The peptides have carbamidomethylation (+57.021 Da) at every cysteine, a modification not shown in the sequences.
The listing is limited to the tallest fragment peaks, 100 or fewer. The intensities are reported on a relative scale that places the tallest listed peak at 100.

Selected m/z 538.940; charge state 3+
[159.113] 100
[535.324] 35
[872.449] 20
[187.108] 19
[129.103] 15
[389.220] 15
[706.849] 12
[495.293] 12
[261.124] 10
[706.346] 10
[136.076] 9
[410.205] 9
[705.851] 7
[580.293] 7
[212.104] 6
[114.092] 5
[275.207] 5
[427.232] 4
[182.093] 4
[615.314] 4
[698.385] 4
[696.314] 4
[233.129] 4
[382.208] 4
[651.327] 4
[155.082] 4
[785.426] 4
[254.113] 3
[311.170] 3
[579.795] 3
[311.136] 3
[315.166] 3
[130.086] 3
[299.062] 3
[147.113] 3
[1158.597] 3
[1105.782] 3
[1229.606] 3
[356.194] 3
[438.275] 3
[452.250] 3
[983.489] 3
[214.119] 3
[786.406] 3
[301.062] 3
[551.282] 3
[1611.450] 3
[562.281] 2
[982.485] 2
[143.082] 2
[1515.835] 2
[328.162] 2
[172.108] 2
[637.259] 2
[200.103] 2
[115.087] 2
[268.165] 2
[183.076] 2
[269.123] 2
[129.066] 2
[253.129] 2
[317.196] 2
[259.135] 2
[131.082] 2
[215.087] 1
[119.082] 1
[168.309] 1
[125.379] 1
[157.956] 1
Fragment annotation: y1 +K = 147.113 | y2 +K = 275.207 | y3 +Y = 438.275 | y4 +P = 535.324 | y4(2+) = 268.165 | y5 +Y = 698.385 | y6 +S = 785.426 | y7 +S = 872.449 | y9(2+) +TQ = 551.282 | y10 +G = 1158.597 | y10(2+) = 579.795 | y11 +A = 1229.606 | b2 +SV = 187.108 | b3 +Q = 315.166 | b7 = 615.314 | y1-18 = 129.103 | y1-17 = 130.086 | y8-18 = 982.485 | y8-17 = 983.489 | y13-18(2+) = 705.851 | y13-17(2+) = 706.346 | a2 = 159.113 | AA-28 internal = 115.087 | AG internal = 129.066 | AA internal = 143.082 | QA-28 internal = 172.108 | QA internal = 200.103 | YP-28 internal = 233.129 | YP internal = 261.124 | QAAG internal = 328.162 | PYK internal = 389.220 | immonium Y = 136.076 | y13-17(2+) isotope = 706.849
Match: SVQAAGTQSSYPYKK (confidence 90%)
Modifications: none
Elemental formula: C71H111N19O24
Cleavages seen: 13 of 14
Protein's organism: Homo sapiens
Observed mass: 1613.798 Da
Residues the ladder does not order: S1-V2

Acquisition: The sample under study is from Homo sapiens. The experiment used HCD for fragmentation.